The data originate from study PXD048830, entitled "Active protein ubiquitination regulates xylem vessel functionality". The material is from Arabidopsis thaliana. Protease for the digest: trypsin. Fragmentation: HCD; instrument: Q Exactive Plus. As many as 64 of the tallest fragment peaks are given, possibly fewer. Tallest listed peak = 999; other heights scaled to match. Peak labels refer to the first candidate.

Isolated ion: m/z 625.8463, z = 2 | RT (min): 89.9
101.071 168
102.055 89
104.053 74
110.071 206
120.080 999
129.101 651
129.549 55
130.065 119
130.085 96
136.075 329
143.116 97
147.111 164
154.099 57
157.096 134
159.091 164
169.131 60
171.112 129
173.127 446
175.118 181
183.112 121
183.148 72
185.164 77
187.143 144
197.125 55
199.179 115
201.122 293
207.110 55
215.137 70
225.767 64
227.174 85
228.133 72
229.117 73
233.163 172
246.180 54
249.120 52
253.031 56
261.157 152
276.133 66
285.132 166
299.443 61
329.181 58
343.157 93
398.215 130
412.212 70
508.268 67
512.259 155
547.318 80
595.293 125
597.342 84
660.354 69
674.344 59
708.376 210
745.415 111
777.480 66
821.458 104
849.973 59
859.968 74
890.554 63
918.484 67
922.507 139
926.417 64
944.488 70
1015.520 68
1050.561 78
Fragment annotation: F immonium = 120.080, a(2) = 173.127, b(2) = 201.122, y(5) = 708.376, y(1) = 175.118, Q immonium = 101.071, W immonium = 159.091, y(7) = 922.507, y(4) = 595.293, b(2)-H2O = 183.112, y(6) = 821.458, y(8) = 1050.561, b(4)-H2O = 412.212, y(3) = 508.268, b(3) = 329.181
Ranked matches:
* SLQTIISWFR (high)
Formula: C59H91N15O15
Precursor mass error: -3.1 ppm
Explained intensity: 38%
Backbone bonds with an ion: 7 of 9
Measured neutral mass: 1249.678 Da
Stretches of unproven order: S1-L2, W8-F9